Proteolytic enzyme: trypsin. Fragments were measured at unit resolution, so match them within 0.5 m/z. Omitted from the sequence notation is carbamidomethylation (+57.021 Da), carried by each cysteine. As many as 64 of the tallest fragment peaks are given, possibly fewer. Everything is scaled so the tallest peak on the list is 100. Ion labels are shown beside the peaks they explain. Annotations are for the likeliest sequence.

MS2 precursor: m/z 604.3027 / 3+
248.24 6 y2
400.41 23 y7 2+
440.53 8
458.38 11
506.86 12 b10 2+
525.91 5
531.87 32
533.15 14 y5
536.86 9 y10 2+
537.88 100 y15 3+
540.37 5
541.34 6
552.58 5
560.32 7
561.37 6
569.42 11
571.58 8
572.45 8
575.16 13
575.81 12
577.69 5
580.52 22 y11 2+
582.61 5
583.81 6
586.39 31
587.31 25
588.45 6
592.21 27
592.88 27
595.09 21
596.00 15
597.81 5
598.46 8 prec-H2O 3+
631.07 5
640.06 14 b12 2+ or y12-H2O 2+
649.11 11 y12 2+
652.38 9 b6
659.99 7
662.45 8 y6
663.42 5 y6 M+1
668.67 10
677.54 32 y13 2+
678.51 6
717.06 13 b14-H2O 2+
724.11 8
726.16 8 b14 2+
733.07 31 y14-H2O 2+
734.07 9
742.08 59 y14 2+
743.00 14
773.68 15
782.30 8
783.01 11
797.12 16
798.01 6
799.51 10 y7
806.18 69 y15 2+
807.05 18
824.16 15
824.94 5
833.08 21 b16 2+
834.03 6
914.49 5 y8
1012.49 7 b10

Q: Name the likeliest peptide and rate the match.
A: SLKEGHSSADHEATITK (high)

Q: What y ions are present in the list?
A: y2, y5, y6, y7, y8, y10, y11, y12, y13, y14 and y15.

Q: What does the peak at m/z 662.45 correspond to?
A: Ion y6 is the peak at m/z 662.45: the last 6 residues (EATITK), charge 1+.

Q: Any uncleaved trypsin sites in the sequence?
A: 1 left uncut: after K3.

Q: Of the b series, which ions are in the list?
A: b6, b10, b14 and b16.